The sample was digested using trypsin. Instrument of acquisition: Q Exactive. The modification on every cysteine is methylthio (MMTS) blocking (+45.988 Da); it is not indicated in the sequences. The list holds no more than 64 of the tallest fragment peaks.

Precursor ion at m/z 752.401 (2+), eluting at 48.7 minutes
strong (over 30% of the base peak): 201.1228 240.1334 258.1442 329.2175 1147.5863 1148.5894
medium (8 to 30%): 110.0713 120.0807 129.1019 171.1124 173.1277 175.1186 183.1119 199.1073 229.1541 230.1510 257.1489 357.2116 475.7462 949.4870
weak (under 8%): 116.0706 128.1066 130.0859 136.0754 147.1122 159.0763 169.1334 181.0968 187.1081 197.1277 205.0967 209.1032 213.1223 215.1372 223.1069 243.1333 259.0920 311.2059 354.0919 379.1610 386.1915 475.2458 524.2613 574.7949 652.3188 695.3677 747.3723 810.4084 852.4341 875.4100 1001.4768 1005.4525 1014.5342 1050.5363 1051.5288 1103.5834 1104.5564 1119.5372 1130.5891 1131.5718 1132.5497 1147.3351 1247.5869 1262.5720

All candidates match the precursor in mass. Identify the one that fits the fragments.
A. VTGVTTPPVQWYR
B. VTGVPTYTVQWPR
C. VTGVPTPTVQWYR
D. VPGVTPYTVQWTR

VTGVPTPTVQWYR, choice C. Matched b and y ions stand at 7 for A, 8 for B, 11 for C and 3 for D.

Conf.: secure, 99%
Explained peaks: y1 at 175.1186 | y3 at 524.2613 | y4 at 652.3188 | y6 at 852.4341 | y7 at 949.4870 | y7^2 at 475.2458 | y8 at 1050.5363 | y9 at 1147.5863 | b2 at 201.1228 | b3 at 258.1442 | b4 at 357.2116 | b2-H2O at 183.1119 | b3-H2O at 240.1334 | a2 at 173.1277 | a3 at 230.1510 | a4 at 329.2175 | internal TG at 159.0763 | internal VP-CO at 169.1334 | internal PT-CO at 171.1124 | internal PT-H2O at 181.0968 | internal VP at 197.1277 | internal PT at 199.1073 | imm(Y) at 136.0754 | y9 isotope at 1148.5894